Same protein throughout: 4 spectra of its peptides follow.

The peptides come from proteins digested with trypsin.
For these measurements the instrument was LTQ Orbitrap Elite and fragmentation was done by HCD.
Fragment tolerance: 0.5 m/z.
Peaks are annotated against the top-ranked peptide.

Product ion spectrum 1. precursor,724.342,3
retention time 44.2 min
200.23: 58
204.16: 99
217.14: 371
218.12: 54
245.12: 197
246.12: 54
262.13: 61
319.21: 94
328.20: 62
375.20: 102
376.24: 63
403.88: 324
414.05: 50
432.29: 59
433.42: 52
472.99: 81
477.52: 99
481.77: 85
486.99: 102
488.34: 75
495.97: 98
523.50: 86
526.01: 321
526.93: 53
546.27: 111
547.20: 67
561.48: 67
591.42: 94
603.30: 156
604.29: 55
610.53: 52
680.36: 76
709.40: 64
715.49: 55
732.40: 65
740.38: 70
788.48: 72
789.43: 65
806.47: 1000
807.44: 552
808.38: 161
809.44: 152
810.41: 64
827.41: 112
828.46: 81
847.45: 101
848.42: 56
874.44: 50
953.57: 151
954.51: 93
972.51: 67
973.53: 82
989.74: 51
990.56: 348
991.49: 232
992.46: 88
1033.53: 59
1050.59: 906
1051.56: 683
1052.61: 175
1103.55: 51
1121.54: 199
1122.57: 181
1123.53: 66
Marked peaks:
- 204.16: y2 +GK
- 319.21: y3 +D
- 432.29: y4 +I
- 546.27: y5 +N
- 709.40: y6 +Y
- 806.47: y7 +P
- 403.88: y7²⁺
- 953.57: y8 +F
- 477.52: y8²⁺
- 526.01: y9²⁺ +P
- 591.42: y10²⁺ +M
- 200.23: b2 +AK
- 740.38: b7
- 827.41: b8 +S
- 990.56: b9 +Y
- 495.97: b9²⁺
- 1121.54: b10 +M
- 561.48: b10²⁺
- 788.48: y7-H2O
- 1033.53: y9-NH3
- 972.51: b9-H2O
- 486.99: b9-H2O²⁺
- 1103.55: b10-H2O
- 1050.59: y9 or y18²⁺
- 807.44: y7 isotope
- 954.51: y8 isotope
- 991.49: b9 isotope
Top candidate: AKNPDDVSYMPFPYNIDGK (confidence 0.99)

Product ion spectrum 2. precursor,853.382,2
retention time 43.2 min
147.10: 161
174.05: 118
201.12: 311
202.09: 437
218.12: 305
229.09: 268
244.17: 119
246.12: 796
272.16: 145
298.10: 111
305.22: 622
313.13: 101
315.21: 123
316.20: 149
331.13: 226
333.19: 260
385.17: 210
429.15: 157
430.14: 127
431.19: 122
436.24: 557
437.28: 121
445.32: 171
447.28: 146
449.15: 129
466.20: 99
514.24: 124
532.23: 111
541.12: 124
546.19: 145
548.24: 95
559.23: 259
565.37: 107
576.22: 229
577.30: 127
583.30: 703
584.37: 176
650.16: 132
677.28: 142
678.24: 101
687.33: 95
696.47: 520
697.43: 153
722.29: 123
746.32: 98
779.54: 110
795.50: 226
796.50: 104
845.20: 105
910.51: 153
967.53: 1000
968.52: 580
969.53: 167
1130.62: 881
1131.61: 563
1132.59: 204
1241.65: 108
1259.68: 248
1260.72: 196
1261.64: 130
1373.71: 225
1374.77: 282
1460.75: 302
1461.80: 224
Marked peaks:
- 147.10: y1 +K
- 436.24: y4 +MSA
- 583.30: y5 +F
- 696.47: y6 +L
- 795.50: y7 +V
- 910.51: y8 +D
- 967.53: y9 +G
- 1130.62: y10 +Y
- 1259.68: y11 +E
- 1373.71: y12 +N
- 687.33: y12²⁺
- 1460.75: y13 +S
- 246.12: b2 +MN
- 333.19: b3 +S
- 447.28: b4 +N
- 576.22: b5 +E
- 201.12: y2-NH3
- 565.37: y5-H2O
- 1241.65: y11-H2O
- 229.09: b2-NH3
- 315.21: b3-H2O
- 316.20: b3-NH3
- 429.15: b4-H2O
- 559.23: b5-NH3
- 722.29: b6-NH3
- 548.24: a5
- 218.12: a2 or y2
- 305.22: y3 or a3
- 437.28: y4 isotope
- 584.37: y5 isotope
- 697.43: y6 isotope
- 796.50: y7 isotope
- 968.52: y9 isotope
- 1131.61: y10 isotope
- 1260.72: y11 isotope
- 1461.80: y13 isotope
Top candidate: MNSNEYGDVLFMSAK (confidence 0.99)

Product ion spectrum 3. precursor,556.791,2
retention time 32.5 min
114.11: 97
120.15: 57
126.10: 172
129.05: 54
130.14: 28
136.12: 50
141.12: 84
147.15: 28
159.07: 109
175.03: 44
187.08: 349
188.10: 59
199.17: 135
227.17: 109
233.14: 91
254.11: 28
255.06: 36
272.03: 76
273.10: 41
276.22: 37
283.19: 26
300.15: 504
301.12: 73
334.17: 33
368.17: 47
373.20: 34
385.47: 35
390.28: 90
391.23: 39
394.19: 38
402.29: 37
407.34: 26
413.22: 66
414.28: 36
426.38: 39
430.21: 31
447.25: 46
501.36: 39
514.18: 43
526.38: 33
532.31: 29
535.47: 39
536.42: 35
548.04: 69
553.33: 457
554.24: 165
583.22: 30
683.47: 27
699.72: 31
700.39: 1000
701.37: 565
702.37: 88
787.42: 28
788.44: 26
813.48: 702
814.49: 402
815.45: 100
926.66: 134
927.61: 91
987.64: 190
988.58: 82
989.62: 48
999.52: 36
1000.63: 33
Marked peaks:
- 175.03: y1 +R
- 276.22: y2 +T
- 390.28: y3 +N
- 553.33: y4 +Y
- 700.39: y5 +F
- 813.48: y6 +L
- 407.34: y6²⁺
- 926.66: y7 +I
- 187.08: b2 +GE
- 300.15: b3 +I
- 413.22: b4 +L
- 373.20: y3-NH3
- 159.07: a2
- 532.31: a5
- 120.15: imm. F
- 136.12: imm. Y
- 554.24: y4 isotope
- 701.37: y5 isotope
- 814.49: y6 isotope
- 927.61: y7 isotope
Top candidate: GEILFYNTR (confidence 0.99)

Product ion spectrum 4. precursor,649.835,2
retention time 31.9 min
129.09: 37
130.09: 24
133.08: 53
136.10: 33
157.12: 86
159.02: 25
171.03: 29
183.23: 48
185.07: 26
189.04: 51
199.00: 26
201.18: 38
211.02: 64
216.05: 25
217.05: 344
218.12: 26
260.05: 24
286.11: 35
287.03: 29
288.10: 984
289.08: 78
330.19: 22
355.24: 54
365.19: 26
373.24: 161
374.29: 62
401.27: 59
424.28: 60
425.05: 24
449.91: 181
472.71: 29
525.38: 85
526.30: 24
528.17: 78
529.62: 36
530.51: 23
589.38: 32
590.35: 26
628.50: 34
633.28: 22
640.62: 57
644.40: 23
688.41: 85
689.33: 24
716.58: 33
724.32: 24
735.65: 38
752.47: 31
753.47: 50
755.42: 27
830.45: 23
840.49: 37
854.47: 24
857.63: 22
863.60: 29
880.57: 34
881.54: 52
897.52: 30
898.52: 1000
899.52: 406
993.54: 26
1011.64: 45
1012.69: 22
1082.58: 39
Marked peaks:
- 424.28: y3 +NYK
- 525.38: y4 +T
- 688.41: y5 +Y
- 898.52: y7 +PL
- 449.91: y7²⁺
- 1011.64: y8 +I
- 1082.58: y9 +A
- 217.05: b2 +TD
- 288.10: b3 +A
- 401.27: b4 +I
- 880.57: y7-H2O
- 881.54: y7-NH3
- 993.54: y8-H2O
- 373.24: a4
- 136.10: imm. Y
- 526.30: y4 isotope
- 689.33: y5 isotope
- 899.52: y7 isotope
- 1012.69: y8 isotope
Top candidate: TDAIPLYTNYK (confidence 0.99)

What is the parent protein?
Extracellular solute-binding protein family 1 (Ccel_2997, B8I8V9, Ruminiclostridium cellulolyticum).

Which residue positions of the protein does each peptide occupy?
GEILFYNTR (54-62), MNSNEYGDVLFMSAK (106-120), TDAIPLYTNYK (200-210), AKNPDDVSYMPFPYNIDGK (303-321).

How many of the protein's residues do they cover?
Residues covered: 54; residues in the protein: 462; coverage: 12%.